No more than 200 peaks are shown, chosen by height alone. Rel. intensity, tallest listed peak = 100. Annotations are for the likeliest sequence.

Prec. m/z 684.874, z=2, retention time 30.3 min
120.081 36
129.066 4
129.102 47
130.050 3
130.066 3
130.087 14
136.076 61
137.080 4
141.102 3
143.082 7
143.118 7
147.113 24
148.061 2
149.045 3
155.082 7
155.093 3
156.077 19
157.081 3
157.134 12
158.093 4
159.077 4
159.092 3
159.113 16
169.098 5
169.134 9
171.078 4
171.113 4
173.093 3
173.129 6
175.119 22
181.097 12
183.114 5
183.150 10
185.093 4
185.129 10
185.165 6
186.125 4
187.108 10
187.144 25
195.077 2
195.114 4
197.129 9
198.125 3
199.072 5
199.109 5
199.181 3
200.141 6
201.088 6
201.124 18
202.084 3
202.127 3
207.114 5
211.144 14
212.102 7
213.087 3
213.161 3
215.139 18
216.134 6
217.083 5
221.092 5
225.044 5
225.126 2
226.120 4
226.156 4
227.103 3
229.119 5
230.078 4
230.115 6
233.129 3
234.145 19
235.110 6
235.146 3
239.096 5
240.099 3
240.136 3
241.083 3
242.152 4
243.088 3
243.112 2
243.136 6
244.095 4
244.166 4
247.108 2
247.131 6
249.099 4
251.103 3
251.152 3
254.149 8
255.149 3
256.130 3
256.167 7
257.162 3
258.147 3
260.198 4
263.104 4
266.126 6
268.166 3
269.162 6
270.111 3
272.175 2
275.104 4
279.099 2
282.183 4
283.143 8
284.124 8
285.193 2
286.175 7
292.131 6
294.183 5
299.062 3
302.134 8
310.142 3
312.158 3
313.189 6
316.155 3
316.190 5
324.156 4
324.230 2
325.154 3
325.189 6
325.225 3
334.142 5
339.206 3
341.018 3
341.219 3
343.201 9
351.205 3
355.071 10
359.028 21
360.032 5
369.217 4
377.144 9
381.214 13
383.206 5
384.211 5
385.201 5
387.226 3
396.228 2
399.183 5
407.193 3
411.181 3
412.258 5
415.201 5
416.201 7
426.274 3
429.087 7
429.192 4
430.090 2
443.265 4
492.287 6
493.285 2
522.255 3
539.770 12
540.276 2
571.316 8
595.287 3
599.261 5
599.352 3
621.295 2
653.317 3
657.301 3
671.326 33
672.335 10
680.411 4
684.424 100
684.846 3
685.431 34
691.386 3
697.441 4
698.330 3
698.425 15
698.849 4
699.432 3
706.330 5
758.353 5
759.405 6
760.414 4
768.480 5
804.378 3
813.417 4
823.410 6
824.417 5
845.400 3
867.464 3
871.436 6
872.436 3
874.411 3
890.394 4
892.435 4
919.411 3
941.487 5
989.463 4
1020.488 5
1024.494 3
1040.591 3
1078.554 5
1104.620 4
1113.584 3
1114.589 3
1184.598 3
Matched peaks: 671.326 y6; 698.425 b8; 343.201 b4; 143.082 b2; 256.167 b3; 247.131 y2; 325.189 b4-H2O; 229.119 y2-H2O; 1104.620 b12-H2O; 680.411 b8-H2O; 699.432 b8 iso1; 599.352 b7; 653.317 y6-H2O; 1113.584 y11; 1114.589 y11 iso1; 396.228 b5-H2O
Sequence: AALSAGKVPPETID
Certainty: 30%
Precursor neutral mass: 1367.733 Da

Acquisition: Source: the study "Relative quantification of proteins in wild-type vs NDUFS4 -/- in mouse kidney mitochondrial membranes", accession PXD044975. The material is from Mus musculus. The sample: material: kidney mitochondrial membranes; genotype: wild type; health: healthy; time: age 4-5 weeks. Peptides were generated by digestion with trypsin. Acquisition: HCD on Q Exactive HF.